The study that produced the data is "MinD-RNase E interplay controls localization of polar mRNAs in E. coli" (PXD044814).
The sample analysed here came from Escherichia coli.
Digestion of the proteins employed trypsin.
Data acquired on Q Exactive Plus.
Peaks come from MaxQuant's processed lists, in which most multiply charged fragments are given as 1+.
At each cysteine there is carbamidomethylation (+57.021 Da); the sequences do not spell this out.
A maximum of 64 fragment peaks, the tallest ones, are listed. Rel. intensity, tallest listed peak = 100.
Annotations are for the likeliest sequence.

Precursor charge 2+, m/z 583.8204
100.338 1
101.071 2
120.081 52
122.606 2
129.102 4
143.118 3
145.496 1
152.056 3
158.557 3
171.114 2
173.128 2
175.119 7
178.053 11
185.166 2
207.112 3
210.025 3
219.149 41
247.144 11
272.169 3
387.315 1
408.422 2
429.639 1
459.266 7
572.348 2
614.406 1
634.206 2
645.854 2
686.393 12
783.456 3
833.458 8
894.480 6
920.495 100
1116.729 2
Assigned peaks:
120.081 F immonium
143.118 internal GL-CO
171.114 internal GL
175.119 y1
219.149 a2
247.144 b2
459.266 y4
572.348 y5
686.393 y6
833.458 y7
920.495 y8
Peptide call: FVSFNINGLR (confidence 99%)
PTMs: none
Formula: C54H83N15O14
Cleavages seen: 6 of 9
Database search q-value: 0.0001
Organism: Escherichia coli
Residues the ladder does not order: F1-V2, N7-L9